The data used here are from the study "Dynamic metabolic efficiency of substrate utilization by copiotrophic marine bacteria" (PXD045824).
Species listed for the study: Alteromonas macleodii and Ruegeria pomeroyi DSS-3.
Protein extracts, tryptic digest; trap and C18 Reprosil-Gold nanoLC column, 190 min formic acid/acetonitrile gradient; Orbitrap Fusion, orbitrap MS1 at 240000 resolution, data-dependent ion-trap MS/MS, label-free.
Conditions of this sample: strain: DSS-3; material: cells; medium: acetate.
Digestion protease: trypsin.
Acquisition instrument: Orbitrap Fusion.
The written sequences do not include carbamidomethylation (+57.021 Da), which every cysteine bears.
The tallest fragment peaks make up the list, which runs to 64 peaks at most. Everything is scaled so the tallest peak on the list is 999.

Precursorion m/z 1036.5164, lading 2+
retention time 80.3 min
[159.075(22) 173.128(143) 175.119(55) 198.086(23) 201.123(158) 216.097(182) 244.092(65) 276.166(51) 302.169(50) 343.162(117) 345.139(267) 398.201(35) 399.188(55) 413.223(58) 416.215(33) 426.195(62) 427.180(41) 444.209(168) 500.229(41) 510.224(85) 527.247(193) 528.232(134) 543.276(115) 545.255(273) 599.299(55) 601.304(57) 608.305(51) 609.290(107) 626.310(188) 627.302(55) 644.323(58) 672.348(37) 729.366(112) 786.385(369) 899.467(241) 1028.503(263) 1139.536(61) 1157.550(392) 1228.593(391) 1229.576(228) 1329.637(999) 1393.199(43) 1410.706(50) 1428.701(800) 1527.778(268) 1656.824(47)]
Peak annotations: 159.08 (internal AS), 173.13 (a2), 175.12 (y1), 198.09 (internal TN-H2O), 201.12 (b2), 216.10 (internal TN), 244.09 (internal NE), 276.17 (y2), 302.17 (b3), 343.16 (internal NEV), 345.14 (internal TNE), 398.20 (b4-H2O), 399.19 (b4-NH3), 413.22 (y3), 416.22 (b4), 444.21 (internal VTNE), 527.25 (b5-H2O), 528.23 (b5-NH3), 545.26 (b5), 601.30 (y5), 626.31 (b6-H2O), 627.30 (b6-NH3), 644.32 (b6), 672.35 (y6), 729.37 (y7), 786.39 (y8), 899.47 (y9), 1028.50 (y10), 1139.54 (y11-H2O), 1157.55 (y11), 1228.59 (y12), 1329.64 (y13), 1410.71 (y14-H2O), 1428.70 (y14), 1527.78 (y15), 1656.82 (y16)
Candidate peptides:
  TVTNEVVTAEELGGASTHTR | firm, 99%
Modified residues: none; Chemical formula: C85H142N26O34; Explained intensity: 89%; Backbone bonds with an ion: 17 of 19; From protein: Propionyl-CoA carboxylase beta chain (pccB, Q5LUG0); Position in protein: 200-219; Protein's organism: Ruegeria pomeroyi; Observed mass: 2071.018 Da